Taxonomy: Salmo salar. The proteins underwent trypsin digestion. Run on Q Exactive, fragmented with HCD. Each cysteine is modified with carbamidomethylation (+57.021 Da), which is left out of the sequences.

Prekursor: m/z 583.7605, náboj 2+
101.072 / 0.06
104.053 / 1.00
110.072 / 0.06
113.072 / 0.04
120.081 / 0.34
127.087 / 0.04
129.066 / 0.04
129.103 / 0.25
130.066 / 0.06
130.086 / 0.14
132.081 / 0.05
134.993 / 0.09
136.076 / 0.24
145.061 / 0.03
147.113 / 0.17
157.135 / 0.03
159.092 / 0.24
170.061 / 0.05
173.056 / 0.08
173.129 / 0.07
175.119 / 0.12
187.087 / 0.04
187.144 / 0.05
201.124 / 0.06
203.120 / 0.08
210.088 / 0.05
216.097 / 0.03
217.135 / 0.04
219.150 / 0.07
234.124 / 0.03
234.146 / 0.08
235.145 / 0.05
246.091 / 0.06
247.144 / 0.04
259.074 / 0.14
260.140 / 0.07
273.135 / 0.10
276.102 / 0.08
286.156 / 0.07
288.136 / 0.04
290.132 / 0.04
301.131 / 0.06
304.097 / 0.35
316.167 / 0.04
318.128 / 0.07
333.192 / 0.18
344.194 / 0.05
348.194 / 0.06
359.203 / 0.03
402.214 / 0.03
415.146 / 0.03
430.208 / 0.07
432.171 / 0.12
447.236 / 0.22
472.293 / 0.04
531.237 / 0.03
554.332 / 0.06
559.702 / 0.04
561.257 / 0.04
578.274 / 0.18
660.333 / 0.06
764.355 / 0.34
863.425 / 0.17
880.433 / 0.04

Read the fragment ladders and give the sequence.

The precursor appears at m/z 583.7605 with charge 2+; its neutral mass is 1165.506 Da.

Beginning at water plus a proton (19.018), read the y ions from the C-terminus:
y1 147.113: +128.095 = K
y2 333.192: +186.079 = W
y3 447.236: +114.044 = N
y4 578.274: +131.038 = M
y5 764.355: +186.081 = W
y6 863.425: +99.070 = V
Step from the final y ion to the whole peptide (MH+): 303.09 = an unread stretch

The b ions, taken from the N-terminus, build up from a proton (1.007):
b2 173.056: +172.049 = possibly D + G
b3 304.097: +131.041 = M

That gives [172.049 Da]MVWMNWK; these steps do not settle the rest.

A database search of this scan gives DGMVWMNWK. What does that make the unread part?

The gap of 172.049 is DG, calculated 172.048.
Whole peptide: calculated 1165.505 Da, measured 1165.506.

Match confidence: almost certain, 99%
Peak labels: 104.053 (imm(M)), 129.103 (y1-H2O), 130.086 (y1-NH3), 145.061 (a2), 147.113 (y1), 159.092 (imm(W)), 173.056 (b2), 246.091 (int. MN), 273.135 (int. NW-CO), 276.102 (a3), 286.156 (int. VW), 288.136 (int. GMV), 290.132 (int. WM-CO), 301.131 (int. NW), 304.097 (b3), 316.167 (y2-NH3), 318.128 (int. WM), 333.192 (y2), 430.208 (y3-NH3), 432.171 (int. WMN), 447.236 (y3), 531.237 (int. VWMN), 578.274 (y4), 764.355 (y5), 863.425 (y6)